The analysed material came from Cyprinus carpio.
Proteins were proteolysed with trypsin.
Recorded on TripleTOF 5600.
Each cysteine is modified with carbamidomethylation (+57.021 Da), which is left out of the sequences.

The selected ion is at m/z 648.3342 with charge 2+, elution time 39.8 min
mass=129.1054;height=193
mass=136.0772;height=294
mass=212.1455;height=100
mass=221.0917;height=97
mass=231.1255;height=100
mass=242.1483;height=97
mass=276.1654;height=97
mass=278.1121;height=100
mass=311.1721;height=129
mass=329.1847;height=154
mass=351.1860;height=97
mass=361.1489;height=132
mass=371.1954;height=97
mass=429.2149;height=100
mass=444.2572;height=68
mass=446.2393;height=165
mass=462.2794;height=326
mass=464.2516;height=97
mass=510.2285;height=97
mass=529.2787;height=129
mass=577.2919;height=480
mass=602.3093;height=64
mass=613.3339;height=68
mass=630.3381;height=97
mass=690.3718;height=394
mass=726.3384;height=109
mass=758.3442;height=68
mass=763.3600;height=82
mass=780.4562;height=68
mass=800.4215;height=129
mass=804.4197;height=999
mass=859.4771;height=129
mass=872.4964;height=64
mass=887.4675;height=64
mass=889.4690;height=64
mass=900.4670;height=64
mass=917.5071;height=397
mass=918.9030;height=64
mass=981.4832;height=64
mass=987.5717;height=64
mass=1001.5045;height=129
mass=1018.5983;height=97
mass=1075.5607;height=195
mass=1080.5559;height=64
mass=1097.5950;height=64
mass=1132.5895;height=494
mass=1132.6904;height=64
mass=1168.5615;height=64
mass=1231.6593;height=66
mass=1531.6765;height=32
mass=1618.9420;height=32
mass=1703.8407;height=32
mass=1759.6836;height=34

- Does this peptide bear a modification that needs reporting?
  No.

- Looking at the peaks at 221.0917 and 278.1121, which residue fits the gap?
  The gap is 57.0204, which matches glycine (G), residue mass 57.0215.

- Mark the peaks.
  804.4197 (y_7) | 1132.5895 (y_11) | 577.2919 (y_5) | 917.5071 (y_8) | 690.3718 (y_6) | 136.0772 (imm(Y)) | 1075.5607 (y_10) | 361.1489 (b_4-H2O) | 529.2787 (y_10-H2O++) | 278.1121 (b_3) | 221.0917 (b_2) | 276.1654 (y_2) | 444.2572 (y_4-H2O) | 900.4670 (y_8-NH3)

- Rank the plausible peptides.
  YGGTINLDSVTR, probability 99%